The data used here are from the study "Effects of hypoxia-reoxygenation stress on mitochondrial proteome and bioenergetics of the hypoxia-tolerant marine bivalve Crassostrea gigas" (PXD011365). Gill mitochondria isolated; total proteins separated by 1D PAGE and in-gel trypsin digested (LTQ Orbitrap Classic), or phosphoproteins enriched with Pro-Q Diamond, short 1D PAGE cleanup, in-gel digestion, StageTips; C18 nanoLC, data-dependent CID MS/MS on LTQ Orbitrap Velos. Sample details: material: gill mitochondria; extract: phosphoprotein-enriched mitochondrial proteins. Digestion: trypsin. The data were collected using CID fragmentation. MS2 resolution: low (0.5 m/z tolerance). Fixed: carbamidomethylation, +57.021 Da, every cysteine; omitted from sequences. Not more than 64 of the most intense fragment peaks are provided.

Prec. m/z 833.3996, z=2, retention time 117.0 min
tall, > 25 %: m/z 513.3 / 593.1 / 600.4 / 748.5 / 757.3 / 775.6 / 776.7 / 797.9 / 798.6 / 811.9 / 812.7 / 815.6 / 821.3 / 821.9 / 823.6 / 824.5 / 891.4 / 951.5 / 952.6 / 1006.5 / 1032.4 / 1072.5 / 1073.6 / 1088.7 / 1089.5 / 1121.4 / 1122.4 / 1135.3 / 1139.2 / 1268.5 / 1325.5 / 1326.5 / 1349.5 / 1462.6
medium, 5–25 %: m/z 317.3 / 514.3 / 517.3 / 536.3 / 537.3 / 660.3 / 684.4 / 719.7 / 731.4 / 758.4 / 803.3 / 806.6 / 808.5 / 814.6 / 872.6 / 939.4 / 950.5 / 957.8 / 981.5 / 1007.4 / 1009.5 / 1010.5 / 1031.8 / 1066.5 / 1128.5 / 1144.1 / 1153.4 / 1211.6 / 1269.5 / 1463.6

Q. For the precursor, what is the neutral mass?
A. Neutral mass: 1664.785 Da; formula: (m/z − 1.00728) × 2.

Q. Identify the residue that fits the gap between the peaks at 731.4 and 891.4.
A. The gap comes to 160.0. The residue that fits is cysteine (C) with carbamidomethylation, residue mass 160.0.

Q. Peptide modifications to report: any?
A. Nope.

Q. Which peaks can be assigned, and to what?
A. {"317.3": "y3+ +LGK", "513.3": "y5+ +PV", "600.4": "y6+ +S", "731.4": "y7+ +M", "891.4": "y8+ +C", "1006.5": "y9+ +D", "1121.4": "y10+ +D", "1268.5": "y11+ +F", "1325.5": "y12+ +G", "748.5": "y14++ +GL", "660.3": "b7+", "1066.5": "b10+ +DCM", "1153.4": "b11+ +S", "1349.5": "b13+ +PV", "1462.6": "b14+ +L", "757.3": "b8-H2O+", "517.3": "a6+", "824.5": "precursor-H2O++", "514.3": "y5+ isotope", "758.4": "b8-H2O+ isotope", "1007.4": "y9+ isotope", "1122.4": "y10+ isotope", "1269.5": "y11+ isotope", "1326.5": "y12+ isotope", "1463.6": "b14+ isotope"}

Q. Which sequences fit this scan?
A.
- LGGLGFDDCMSPVLGK | 99%